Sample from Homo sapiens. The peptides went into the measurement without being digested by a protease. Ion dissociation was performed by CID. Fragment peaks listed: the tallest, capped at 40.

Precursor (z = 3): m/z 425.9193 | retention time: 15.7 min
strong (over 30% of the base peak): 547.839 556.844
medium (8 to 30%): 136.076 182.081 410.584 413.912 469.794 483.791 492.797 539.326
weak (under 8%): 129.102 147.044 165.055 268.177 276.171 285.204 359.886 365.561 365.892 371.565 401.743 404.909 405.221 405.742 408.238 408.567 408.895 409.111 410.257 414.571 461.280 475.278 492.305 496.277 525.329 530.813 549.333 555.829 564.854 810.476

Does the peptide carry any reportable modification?
Modifications to report: none.

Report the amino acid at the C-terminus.
Y, tyrosine.

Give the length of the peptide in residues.
Residue count: 9.

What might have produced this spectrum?
KRHRIQFKY (prob. 0.99)

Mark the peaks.
b8++ (547.839); b8-NH3++ (539.326); y1 (182.081); imm(Y) (136.076); b7++ (483.791); b7-NH3++ (475.278); y7++ (496.277); b6++ (410.257); b6-NH3++ (401.743); b2-NH3 (268.177); int FK (276.171); b2 (285.204)

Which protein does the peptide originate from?
DNA topoisomerase 2-alpha (TOP2A, P11388), residues 632 to 640.